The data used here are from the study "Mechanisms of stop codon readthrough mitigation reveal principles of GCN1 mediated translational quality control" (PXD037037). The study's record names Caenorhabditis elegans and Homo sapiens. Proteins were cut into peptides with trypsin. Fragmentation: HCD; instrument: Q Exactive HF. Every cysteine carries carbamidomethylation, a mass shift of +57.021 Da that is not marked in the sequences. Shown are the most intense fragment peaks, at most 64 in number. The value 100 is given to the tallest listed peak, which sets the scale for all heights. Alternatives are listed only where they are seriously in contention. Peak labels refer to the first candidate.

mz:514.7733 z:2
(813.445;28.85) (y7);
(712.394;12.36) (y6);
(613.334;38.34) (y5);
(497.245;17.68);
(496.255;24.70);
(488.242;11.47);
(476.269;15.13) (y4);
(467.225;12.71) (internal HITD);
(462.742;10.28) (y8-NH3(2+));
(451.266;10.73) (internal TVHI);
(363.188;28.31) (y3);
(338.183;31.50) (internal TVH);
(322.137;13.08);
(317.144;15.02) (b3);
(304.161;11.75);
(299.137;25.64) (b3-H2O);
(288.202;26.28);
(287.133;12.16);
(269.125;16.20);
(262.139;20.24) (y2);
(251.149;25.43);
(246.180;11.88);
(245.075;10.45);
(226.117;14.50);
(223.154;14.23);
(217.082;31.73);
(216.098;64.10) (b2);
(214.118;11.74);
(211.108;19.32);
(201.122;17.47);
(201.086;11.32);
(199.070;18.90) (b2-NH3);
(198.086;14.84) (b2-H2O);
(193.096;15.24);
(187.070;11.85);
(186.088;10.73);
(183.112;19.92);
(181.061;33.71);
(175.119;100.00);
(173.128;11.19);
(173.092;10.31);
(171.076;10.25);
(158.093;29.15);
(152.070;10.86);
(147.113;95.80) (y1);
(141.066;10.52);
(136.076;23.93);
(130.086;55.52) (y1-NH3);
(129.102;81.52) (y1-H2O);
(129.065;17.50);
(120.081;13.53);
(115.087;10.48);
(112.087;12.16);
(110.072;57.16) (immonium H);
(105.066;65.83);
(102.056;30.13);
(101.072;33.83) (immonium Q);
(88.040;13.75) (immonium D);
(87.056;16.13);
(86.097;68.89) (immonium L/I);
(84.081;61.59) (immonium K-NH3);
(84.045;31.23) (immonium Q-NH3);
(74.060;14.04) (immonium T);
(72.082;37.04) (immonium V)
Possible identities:
1) SQTVHITDK (99%)
Modifications: none; Molecular formula: C43H73N13O16; Monoisotopic mass: 1027.5298 Da; Error: +2.2 ppm; Matched intensity: 54%; Bond coverage: 7 of 8; Protein: Nuclear Pore complex Protein (npp-3, Q21436); Residues: 400-408